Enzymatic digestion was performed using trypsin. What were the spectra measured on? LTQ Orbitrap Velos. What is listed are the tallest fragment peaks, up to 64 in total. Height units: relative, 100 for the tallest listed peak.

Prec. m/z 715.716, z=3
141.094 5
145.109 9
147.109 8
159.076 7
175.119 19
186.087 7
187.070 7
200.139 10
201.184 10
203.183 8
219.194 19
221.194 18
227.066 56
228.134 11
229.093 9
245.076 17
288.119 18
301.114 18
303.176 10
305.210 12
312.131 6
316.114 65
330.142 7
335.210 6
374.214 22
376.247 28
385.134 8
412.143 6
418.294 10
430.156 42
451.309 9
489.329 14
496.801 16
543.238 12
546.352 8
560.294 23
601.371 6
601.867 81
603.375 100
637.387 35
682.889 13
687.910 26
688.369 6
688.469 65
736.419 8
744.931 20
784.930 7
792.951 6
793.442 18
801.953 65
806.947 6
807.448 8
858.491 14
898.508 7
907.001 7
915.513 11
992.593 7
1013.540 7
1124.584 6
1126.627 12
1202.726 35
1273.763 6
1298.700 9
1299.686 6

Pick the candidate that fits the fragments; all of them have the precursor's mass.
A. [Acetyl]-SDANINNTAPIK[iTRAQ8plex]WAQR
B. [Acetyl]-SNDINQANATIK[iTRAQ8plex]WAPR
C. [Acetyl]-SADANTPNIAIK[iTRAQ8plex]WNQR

A fits best. Matches (b and y ions) = 19 for A, 1 for B and 4 for C.

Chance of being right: 99%
What each peak is: 175.119 -> y1; 303.176 -> y2; 374.214 -> y3; 560.294 -> y4; 992.593 -> y5; 496.801 -> y5++; 1202.726 -> y7; 601.867 -> y7++; 1273.763 -> y8; 637.387 -> y8++; 687.910 -> y9++; 744.931 -> y10++; 801.953 -> y11++; 858.491 -> y12++; 915.513 -> y13++; 245.076 -> b2; 316.114 -> b3; 430.156 -> b4; 543.238 -> b5; 736.419 -> y10-NH3++; 792.951 -> y11-H2O++; 907.001 -> y13-NH3++; 227.066 -> b2-H2O; 412.143 -> b4-H2O; 288.119 -> a3; 159.076 -> int(DA-CO); 186.087 -> int(AN); 187.070 -> int(DA); 200.139 -> int(NI-CO); 228.134 -> int(NI); 229.093 -> int(NN); 301.114 -> int(DAN); 312.131 -> int(NNT-H2O); 330.142 -> int(NNT); 305.210 -> cleaved tag